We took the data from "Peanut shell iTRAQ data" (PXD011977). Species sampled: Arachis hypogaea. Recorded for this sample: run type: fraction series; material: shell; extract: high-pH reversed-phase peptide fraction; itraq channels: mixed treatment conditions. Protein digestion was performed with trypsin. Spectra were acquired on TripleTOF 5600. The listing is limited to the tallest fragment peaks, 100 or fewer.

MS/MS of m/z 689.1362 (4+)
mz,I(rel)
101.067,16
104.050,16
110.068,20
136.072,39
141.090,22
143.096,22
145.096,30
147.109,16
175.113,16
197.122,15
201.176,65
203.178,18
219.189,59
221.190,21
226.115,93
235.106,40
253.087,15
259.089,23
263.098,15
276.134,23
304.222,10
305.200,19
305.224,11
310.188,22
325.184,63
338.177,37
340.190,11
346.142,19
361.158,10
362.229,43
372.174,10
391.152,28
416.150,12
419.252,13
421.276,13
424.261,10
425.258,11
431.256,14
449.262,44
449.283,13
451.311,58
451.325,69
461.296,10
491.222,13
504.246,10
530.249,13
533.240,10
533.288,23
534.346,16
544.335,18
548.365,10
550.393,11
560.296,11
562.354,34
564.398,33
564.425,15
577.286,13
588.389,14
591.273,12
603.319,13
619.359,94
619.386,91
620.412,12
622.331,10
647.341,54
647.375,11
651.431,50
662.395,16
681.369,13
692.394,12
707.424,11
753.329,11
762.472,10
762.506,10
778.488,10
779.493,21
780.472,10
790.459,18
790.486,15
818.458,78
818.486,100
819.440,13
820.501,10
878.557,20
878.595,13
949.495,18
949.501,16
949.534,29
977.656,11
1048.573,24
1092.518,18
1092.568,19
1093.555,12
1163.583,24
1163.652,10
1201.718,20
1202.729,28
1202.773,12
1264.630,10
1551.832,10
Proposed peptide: (+304.21)-GSLGAQMVDFQLPQVVQSLK(+304.21)
Estimated confidence: 99%
Modified residues: an iTRAQ 8-plex tag on the N-terminus and an iTRAQ 8-plex tag on K20
Precursor error: -9.1 ppm
Matched intensity: 31%
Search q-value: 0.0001
Measured neutral mass: 2752.516 Da
Marked peaks: b4+ (619.359); b6+ (818.458); internal-PQV (325.184); y1+ (451.311); y3+ (651.431); b2+ (449.262); b1+ (362.229); b3+ (562.354); y2+ (564.398); y8+ (1202.729); b8+ (1048.573); b9+ (1163.583); y4+ (779.493); y5+ (878.557); internal-MVD (346.142); b3-H2O+ (544.335); a3+ (534.346); b7+ (949.501); M immonium (104.050); b2-H2O+ (431.256); a2+ (421.276); b12+ (1551.832); y4-NH3+ (762.472)